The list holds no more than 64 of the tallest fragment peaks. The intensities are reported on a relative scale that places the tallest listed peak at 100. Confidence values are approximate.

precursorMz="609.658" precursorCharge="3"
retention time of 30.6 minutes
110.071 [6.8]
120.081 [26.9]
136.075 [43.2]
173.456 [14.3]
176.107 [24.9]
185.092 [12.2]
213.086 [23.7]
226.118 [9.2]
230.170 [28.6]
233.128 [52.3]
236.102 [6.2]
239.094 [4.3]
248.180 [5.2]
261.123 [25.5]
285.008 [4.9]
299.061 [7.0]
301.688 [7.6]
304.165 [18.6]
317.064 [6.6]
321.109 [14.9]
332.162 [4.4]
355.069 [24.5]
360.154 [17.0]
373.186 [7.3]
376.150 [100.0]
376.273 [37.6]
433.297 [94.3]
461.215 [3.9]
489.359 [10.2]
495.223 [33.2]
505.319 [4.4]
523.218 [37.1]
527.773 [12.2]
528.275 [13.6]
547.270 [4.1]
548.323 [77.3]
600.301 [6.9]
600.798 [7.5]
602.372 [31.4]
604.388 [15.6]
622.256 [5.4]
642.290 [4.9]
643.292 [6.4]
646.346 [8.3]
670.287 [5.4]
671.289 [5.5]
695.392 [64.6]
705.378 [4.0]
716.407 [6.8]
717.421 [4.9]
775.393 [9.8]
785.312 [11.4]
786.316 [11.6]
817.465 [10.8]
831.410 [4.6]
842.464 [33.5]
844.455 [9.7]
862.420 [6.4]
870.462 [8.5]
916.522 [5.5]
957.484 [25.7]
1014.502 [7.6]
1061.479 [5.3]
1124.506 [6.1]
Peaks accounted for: {"y(1) +K(+229.16)": 376.273, "y(2) +I": 489.359, "y(3) +D": 604.388, "b(3) +(+229.16)-MEG": 547.270, "b(4) +V": 646.346, "b(5) +E": 775.393, "b(6) +S": 862.420, "b(8) +FD": 1124.506, "imm. F": 120.081, "tag ion": 230.170}
Best match: (+229.16)-MEGVESFDVDIK(+229.16) - fairly confident, 90%
Modified residues: a TMT 6/10/11-plex tag on the N-terminus and a TMT 6/10/11-plex tag on K12; Monoisotopic mass: 1825.9537 Da; Intensity explained: 13%; Cleavages seen: 8 of 11; Observed mass: 1825.952 Da

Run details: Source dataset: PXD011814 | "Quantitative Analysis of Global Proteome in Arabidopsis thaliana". The sample is from Arabidopsis thaliana. Quantitative proteomics of Arabidopsis thaliana seedlings comparing the gr1 mutant with wild type. Samples were TMT 6-plex labelled, pooled and fractionated by high pH reverse-phase HPLC, so each run is one fraction of the mixed sample. Sample details: material: seedling. Digestion of the proteins employed trypsin. Instrument and fragmentation method: Q Exactive, HCD.